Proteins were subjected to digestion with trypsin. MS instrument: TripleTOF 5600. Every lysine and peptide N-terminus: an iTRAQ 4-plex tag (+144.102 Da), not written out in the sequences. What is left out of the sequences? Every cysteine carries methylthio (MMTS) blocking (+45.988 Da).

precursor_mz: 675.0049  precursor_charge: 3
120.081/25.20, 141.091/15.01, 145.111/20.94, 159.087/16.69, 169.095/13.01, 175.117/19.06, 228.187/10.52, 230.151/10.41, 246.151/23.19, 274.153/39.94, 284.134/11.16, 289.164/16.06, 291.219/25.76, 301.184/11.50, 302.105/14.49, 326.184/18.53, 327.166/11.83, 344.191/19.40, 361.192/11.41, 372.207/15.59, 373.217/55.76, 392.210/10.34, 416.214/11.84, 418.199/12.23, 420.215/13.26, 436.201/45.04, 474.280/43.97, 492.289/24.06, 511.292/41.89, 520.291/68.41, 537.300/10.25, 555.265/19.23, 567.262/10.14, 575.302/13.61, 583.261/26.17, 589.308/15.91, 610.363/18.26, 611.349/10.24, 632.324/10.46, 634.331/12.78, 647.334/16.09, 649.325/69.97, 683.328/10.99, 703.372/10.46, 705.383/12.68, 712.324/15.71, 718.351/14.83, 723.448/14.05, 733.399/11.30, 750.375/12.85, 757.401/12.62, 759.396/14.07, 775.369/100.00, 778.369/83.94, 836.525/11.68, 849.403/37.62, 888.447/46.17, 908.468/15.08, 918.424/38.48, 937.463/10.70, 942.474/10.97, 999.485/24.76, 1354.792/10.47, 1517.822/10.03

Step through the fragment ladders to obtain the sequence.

The neutral mass is 2021.993 Da for the 3+ precursor at m/z 675.0049.

y series, read from the C-terminus, beginning at water plus a proton (19.018):
y1 175.117: +156.099 = R
y2 361.192: +186.075 = W
y3 474.280: +113.088 = L/I
y4 589.308: +115.028 = D
y5 718.351: +129.043 = E
y6 775.369: +57.018 = G
y7 888.447: +113.078 = L/I
MH+ - last y ion: 1134.55 = residues not identified by this step

b series (read from the N-terminus; start 1.007, a proton):
b1 274.153: +273.146 = E with the terminal +144.10
b2 373.217: +99.064 = V
b3 520.291: +147.074 = F
b4 649.325: +129.034 = E
b5 778.369: +129.044 = E
b6 849.403: +71.034 = A

Given the precursor mass, the b ion at 849.403 and the y ion at 888.447 break bonds that are 286.16 apart: residues not identified by this step

Partial sequence: EVFEEA[286.16 Da]LGEDLWR. Mass does not tell L from I, so L stands for either.

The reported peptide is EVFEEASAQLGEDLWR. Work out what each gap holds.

The gap of 286.16 is SAQ, calculated 286.128.
Peptide mass: 2021.982 Da (calculated).

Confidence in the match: 99%
Peak assignments:
120.081,imm(F)
175.117,y1
246.151,a1
274.153,b1
361.192,y2
373.217,b2
474.280,y3
492.289,a3
520.291,b3
589.308,y4
649.325,b4
718.351,y5
750.375,a5
775.369,y6
778.369,b5
849.403,b6
888.447,y7
918.424,b7-H2O
999.485,y8-NH3